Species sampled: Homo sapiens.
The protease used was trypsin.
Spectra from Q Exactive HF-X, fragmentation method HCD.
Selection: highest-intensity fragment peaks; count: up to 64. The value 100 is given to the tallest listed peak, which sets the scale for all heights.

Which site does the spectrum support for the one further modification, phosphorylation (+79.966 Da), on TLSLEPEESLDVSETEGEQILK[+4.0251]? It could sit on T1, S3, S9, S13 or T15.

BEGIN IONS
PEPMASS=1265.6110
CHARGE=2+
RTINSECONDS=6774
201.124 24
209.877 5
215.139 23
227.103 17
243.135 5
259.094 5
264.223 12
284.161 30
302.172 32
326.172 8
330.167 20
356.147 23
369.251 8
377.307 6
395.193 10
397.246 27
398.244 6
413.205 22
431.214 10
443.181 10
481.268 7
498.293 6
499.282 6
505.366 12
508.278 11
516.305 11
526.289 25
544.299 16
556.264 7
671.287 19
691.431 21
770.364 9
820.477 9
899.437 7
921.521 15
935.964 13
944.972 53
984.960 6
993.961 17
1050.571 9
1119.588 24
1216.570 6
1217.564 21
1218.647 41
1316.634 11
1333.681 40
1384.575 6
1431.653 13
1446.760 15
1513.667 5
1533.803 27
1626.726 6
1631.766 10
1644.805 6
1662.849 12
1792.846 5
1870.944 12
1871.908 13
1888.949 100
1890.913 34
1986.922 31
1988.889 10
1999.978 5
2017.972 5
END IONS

Putting the modification on S13 matches y8 at 921.521 and y9 at 1050.571; putting it on T15 does not. y10 at 1217.564, y11 at 1316.634 and y12 at 1431.653 will fit S13 but will not fit S9. A fit to b3 at 302.172, y10 at 1217.564 and y17 at 1986.922 is obtained with S13 and not with S3. Site = S13; peptide = TLSLEPEESLDVS[+79.9663]ETEGEQILK[+4.0251].

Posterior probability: 99%
Ion assignments:
m/z 1888.949: y17-98
m/z 944.972: y17-98^2
m/z 1218.647: y11-98
m/z 1333.681: y12-98
m/z 302.172: b3
m/z 1986.922: y17
m/z 284.161: b3-18
m/z 397.246: b4-18
m/z 1533.803: y14-98
m/z 526.289: b5-18
m/z 201.124: internal LS
m/z 1119.588: y10-98
m/z 356.147: internal EPE
m/z 215.139: b2
m/z 691.431: y6
m/z 1217.564: y10
m/z 330.167: internal SLE
m/z 671.287: internal PEESLD
m/z 227.103: internal EP
m/z 993.961: y17^2
m/z 544.299: b5
m/z 1446.760: y13-98
m/z 921.521: y8
m/z 1431.653: y12
m/z 505.366: y4
m/z 1662.849: y15-98
m/z 264.223: y2
m/z 1316.634: y11
m/z 516.305: a5
m/z 1631.766: y14
m/z 443.181: internal PEES
m/z 1050.571: y9
m/z 820.477: y7
m/z 556.264: internal PEESL
m/z 899.437: b8
m/z 377.307: y3
m/z 984.960: y17-18^2
m/z 259.094: internal EE
m/z 243.135: internal LE
m/z 2017.972: y18-98